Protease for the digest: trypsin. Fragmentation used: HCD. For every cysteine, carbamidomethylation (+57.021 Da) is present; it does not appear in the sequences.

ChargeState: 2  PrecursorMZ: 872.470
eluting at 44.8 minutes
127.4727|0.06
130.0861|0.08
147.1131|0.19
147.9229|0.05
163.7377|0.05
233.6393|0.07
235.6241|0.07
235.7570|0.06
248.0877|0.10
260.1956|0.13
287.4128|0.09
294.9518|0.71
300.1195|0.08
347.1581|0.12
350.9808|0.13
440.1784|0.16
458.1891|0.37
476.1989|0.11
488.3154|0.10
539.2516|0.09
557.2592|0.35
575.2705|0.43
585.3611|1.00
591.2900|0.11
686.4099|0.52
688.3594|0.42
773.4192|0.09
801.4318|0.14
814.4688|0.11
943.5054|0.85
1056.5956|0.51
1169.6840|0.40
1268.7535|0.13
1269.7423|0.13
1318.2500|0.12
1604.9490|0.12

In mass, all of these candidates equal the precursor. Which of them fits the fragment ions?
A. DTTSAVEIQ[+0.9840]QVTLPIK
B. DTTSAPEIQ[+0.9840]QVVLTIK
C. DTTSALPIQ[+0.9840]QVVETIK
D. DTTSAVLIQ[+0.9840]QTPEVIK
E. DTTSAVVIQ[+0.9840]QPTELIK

It is D, DTTSAVLIQ[+0.9840]QTPEVIK. Counting the matched b and y ions gives 6 for A, 4 for B, 4 for C, 14 for D and 6 for E.

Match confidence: 90%
Other possibilities: DTTSAVLIQQ[+0.9840]TPEVIK, 5%
Peak identities (best match):
mz,ion
130.09,y1-NH3
147.11,y1
260.20,y2
300.12,b3-H2O
458.19,b5-H2O
476.20,b5
488.32,y4
557.26,b6-H2O
575.27,b6
585.36,y5
686.41,y6
688.36,b7
801.43,b8
814.47,y7
943.51,y8
1056.60,y9
1169.68,y10
1268.75,y11